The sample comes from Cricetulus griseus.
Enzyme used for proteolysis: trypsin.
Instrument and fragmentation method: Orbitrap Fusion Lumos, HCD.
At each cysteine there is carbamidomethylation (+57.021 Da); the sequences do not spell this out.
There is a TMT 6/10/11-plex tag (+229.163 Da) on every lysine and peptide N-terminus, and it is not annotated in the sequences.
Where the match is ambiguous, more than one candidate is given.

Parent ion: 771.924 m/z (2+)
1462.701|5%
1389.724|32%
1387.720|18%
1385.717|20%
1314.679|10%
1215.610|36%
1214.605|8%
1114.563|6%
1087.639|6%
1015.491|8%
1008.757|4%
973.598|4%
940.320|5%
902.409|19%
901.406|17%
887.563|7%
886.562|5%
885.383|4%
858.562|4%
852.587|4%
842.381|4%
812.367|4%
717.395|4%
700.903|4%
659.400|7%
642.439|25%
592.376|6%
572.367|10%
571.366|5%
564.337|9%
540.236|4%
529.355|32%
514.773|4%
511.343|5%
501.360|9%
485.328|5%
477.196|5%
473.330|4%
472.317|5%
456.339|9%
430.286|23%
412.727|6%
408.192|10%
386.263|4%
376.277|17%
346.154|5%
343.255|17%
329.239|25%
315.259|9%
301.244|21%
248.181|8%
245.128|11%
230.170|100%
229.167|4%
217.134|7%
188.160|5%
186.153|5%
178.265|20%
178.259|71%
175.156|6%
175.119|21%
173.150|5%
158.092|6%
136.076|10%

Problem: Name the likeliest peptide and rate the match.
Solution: VTVIPFYMGMR
Conf.: secure, 99%

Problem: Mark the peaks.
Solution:
- imm(Y), 136.08
- y1-17, 158.09
- y1, 175.12
- tag ion, 230.17
- a1, 301.24
- b1, 329.24
- y3-17, 346.15
- PFY internal, 408.19
- b2, 430.29
- y4-17, 477.20
- a3, 501.36
- b3-18, 511.34
- b3, 529.36
- b4, 642.44
- a6, 858.56
- b6, 886.56
- y7, 901.41
- y7 isotope, 902.41
- y10, 1214.61

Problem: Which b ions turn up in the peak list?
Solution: b1, b2, b3, b4 and b6.

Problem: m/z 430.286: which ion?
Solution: The peak at m/z 430.286 comes from b2, that is, the first 2 residues (VT), charge 1+.

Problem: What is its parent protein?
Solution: Polymerase delta-interacting protein 2 (I79_001034, G3GTP7), residues 751 to 761; the same sequence is also encoded elsewhere (other genes: 2).

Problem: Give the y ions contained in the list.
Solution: y1, y7 and y10.